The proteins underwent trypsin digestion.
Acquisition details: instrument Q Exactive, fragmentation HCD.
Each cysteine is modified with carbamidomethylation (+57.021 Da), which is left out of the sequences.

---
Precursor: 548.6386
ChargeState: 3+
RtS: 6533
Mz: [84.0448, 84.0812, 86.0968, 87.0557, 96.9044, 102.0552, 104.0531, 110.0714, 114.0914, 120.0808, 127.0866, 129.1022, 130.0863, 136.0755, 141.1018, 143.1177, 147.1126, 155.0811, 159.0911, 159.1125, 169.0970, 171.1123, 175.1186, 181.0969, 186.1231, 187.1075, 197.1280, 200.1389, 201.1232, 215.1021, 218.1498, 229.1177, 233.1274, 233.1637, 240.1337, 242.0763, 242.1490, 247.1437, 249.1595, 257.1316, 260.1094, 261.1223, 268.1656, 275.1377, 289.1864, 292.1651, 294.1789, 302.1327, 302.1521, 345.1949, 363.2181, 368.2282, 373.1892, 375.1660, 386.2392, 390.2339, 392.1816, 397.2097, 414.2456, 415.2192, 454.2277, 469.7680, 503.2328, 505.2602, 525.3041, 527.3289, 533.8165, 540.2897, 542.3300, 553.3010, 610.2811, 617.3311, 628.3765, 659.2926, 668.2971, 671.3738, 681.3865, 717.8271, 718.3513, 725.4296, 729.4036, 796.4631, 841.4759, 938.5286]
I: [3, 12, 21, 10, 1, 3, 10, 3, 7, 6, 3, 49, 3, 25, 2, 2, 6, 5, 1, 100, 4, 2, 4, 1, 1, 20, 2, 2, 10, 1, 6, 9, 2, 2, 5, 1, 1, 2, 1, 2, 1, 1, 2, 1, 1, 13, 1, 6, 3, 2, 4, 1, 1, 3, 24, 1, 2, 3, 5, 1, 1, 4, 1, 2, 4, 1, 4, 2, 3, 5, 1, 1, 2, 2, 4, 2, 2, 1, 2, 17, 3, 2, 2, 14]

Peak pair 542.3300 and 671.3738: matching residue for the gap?
The step is 129.0438; glutamate (E) has residue mass 129.0426 and matches it.

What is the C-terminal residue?
Lysine, i.e. K.

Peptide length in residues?
16 amino acid residues.

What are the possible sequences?
SVDLYKPGLEGVPAAK
Est. probability: 0.99

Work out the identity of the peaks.
159.1125: a2, 129.1022: y1-H2O, 136.0755: imm. Y, 386.2392: y4, 86.0968: imm. L/I, 187.1075: b2, 938.5286: y10, 292.1651: internal-YK, 84.0812: imm. K-NH3, 201.1232: y2-NH3, 229.1177: internal-DL, 147.1126: y1, 302.1327: b3, 218.1498: y2, 155.0811: internal-PG, 240.1337: internal-PAA, 553.3010: internal-PGLEGV, 533.8165: y11++, 525.3041: y6-NH3, 469.7680: y10++, 169.0970: b2-H2O, 130.0863: y1-NH3, 542.3300: y6, 127.0866: internal-PG-CO, 102.0552: imm. E, 397.2097: b4-H2O, 84.0448: imm. E-H2O, 729.4036: y14++, 671.3738: y7, 268.1656: internal-PGL, 841.4759: y9, 200.1389: y2-H2O, 392.1816: internal-DLY, 197.1280: internal-VP, 289.1864: y3, 454.2277: internal-PGLEG, 368.2282: y4-H2O, 215.1021: internal-VD, 415.2192: b4
Further peaks fit a co-eluting peptide: LGMAPTIPAAR [z=2] - 171.1123: b2, 175.1186: y1, 302.1521: b3, 373.1892: b4, 414.2456: y4, 527.3289: y5, 628.3765: y6, 725.4296: y7, 796.4631: y8